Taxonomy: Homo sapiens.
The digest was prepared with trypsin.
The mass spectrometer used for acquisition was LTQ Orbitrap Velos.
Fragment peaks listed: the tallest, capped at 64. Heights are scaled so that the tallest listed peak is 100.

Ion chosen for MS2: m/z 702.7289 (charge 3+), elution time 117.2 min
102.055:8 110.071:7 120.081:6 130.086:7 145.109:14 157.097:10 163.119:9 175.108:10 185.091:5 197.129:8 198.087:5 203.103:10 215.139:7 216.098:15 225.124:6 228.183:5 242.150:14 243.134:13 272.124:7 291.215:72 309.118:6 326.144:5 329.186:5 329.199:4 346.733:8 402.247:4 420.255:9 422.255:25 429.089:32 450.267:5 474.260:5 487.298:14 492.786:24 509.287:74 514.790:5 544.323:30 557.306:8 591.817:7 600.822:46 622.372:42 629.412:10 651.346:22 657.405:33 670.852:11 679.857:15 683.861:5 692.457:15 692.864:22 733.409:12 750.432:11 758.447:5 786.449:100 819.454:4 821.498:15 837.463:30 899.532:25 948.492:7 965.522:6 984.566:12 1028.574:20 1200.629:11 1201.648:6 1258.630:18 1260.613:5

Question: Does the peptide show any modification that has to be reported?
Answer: Reportable modification: yes; an iTRAQ 4-plex tag on the N-terminus and an iTRAQ 4-plex tag on K16.

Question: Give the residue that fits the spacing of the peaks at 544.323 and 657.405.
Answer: With a residue mass of 113.084, leucine or isoleucine (L/I) matches the gap of 113.082.

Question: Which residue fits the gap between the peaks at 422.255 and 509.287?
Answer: The gap amounts to 87.032; the matching residue is serine (S) at residue mass 87.032.

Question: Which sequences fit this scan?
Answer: (+144.10)-TLQGLEIELQSQLSMK(+144.10) [fairly confident] or (+144.10)-TIQGLEIELQSQLSMK(+144.10) [doubtful]

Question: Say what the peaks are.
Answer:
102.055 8 immonium E
110.071 7 ?
120.081 6 ?
130.086 7 ?
145.109 14 whole tag
157.097 10 ?
163.119 9 ?
175.108 10 ?
185.091 5 ?
197.129 8 ?
198.087 5 int(QS-H2O)
203.103 10 ?
215.139 7 int(LE-CO)
216.098 15 int(QS)
225.124 6 int(LE-H2O)
228.183 5 ?
242.150 14 int(LQ)
243.134 13 int(LE)
272.124 7 ?
291.215 72 y1
309.118 6 ?
326.144 5 ?
329.186 5 ?
329.199 4 ?
346.733 8 ?
402.247 4 ?
420.255 9 ?
422.255 25 y2
429.089 32 ?
450.267 5 ?
474.260 5 y7-H2O²⁺
487.298 14 b3
492.786 24 ?
509.287 74 y3
514.790 5 ?
544.323 30 b4
557.306 8 ?
591.817 7 ?
600.822 46 ?
622.372 42 y4
629.412 10 a5
651.346 22 ?
657.405 33 b5
670.852 11 ?
679.857 15 ?
683.861 5 ?
692.457 15 ?
692.864 22 ?
733.409 12 y5-NH3
750.432 11 y5
758.447 5 ?
786.449 100 b6
819.454 4 y6-H2O
821.498 15 ?
837.463 30 y6
899.532 25 b7
948.492 7 y7-NH3
965.522 6 y7
984.566 12 ?
1028.574 20 b8
1200.629 11 ?
1201.648 6 ?
1258.630 18 ?
1260.613 5 ?

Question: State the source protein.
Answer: Keratin, type I cytoskeletal 19 (KRT19, P08727), residues 302 to 317 (other genes whose proteins hold it: 1).

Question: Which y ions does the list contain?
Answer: y1, y2, y3, y4, y5, y6 and y7.

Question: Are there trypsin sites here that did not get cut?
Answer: None were missed.

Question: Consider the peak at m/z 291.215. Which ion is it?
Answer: m/z 291.215 represents y1, namely the last residue (K), charge 1+.